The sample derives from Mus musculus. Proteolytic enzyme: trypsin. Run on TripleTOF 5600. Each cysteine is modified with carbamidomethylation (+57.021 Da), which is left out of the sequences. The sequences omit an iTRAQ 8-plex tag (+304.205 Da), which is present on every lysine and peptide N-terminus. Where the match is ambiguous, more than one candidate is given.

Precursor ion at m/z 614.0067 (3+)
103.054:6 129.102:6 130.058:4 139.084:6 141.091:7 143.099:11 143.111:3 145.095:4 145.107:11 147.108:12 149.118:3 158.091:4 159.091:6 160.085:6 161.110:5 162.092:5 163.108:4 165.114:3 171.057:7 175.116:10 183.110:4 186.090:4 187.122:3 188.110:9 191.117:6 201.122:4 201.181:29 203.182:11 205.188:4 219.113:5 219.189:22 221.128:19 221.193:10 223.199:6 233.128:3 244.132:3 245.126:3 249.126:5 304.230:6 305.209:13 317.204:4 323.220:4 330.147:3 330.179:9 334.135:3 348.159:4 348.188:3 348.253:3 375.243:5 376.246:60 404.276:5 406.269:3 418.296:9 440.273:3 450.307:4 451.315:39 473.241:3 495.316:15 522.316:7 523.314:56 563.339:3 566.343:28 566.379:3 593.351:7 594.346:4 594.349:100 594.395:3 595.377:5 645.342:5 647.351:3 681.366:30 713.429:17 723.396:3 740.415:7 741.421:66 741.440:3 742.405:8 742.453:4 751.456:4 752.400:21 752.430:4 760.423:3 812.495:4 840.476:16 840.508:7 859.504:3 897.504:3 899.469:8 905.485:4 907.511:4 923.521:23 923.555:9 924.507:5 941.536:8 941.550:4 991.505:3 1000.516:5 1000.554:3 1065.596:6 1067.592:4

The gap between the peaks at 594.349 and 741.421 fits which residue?
The residue mass of phenylalanine (F) is 147.068, which matches the gap of 147.072.

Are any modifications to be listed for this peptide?
No modification to report.

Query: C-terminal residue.
K (lysine).

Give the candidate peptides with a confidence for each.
{"AFAFVTFADDK": "99%"}

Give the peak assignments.
594.349 [b3+], 741.421 [b4+], 376.246 [b1+], 523.314 [b2+], 451.315 [y1+], 681.366 [y3+], 566.343 [y2+], 923.521 [b6-H2O+], 752.400 [y4+], 840.476 [b5+], 495.316 [a2+], 305.209 [whole tag], 330.179 [internal FVT-H2O], 899.469 [y5+], 941.536 [b6+], 1000.516 [y6+], 812.495 [a5+], 183.110 [internal VT-H2O], 201.122 [internal VT], 348.188 [internal FVT], 334.135 [internal FAD], 348.253 [a1+]

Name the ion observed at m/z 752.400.
m/z 752.400 is due to y4+, that is, the last 4 residues (ADDK), charge 1+.

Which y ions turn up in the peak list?
y1, y2, y3, y4, y5 and y6.